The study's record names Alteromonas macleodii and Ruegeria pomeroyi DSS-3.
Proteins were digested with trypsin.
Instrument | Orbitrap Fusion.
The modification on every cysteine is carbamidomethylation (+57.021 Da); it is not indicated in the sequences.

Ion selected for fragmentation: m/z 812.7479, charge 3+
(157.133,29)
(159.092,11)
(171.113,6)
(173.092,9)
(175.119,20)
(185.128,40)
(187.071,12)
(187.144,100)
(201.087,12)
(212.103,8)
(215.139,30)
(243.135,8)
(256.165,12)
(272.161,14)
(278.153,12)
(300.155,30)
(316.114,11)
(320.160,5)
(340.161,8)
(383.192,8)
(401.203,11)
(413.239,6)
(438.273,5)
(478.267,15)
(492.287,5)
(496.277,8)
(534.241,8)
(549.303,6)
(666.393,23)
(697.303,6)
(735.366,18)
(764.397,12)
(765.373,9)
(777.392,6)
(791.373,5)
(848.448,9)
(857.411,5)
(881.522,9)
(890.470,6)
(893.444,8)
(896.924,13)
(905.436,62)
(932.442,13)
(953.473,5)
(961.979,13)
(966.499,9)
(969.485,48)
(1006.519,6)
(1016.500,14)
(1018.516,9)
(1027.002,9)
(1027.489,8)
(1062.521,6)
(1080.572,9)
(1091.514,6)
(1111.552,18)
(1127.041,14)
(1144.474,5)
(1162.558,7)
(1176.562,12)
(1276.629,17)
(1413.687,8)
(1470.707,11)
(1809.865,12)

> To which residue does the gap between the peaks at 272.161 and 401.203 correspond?
With a residue mass of 129.043, glutamate (E) matches the gap of 129.042.

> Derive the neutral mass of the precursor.
2435.222 Da = 3 × (m/z − 1.00728).

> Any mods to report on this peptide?
The answer is no.

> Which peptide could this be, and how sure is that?
TLGELLPNQGHYFNADSLYKR (confidence 0.99)

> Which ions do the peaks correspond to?
LG internal = 171.11, y1 = 175.12, GE internal = 187.07, a2 = 187.14, PN internal = 212.10, b2 = 215.14, EL internal = 243.14, b3 = 272.16, LGE internal = 300.16, PNQ internal = 340.16, b4-18 = 383.19, b4 = 401.20, LGEL internal = 413.24, LLPN internal = 438.27, b5-18 = 496.28, PNQGH internal = 534.24, y5 = 666.39, PNQGHY internal = 697.30, y6-17 = 764.40, y13-17^2 = 791.37, y15-17^2 = 896.92, y15^2 = 905.44, y16-17^2 = 953.47, y16^2 = 961.98, y8 = 966.50, b10-17 = 1006.52, y17^2 = 1018.52, y19^2 = 1111.55, y10 = 1276.63, y11 = 1413.69, y12 = 1470.71, y15 = 1809.87
Likely also present: NTQGFTHMGGEGANWIGEAPFSK, 3+, precursor 812.71. Ions: y4 = 478.27, y5 = 549.30, y7 = 735.37, y8 = 848.45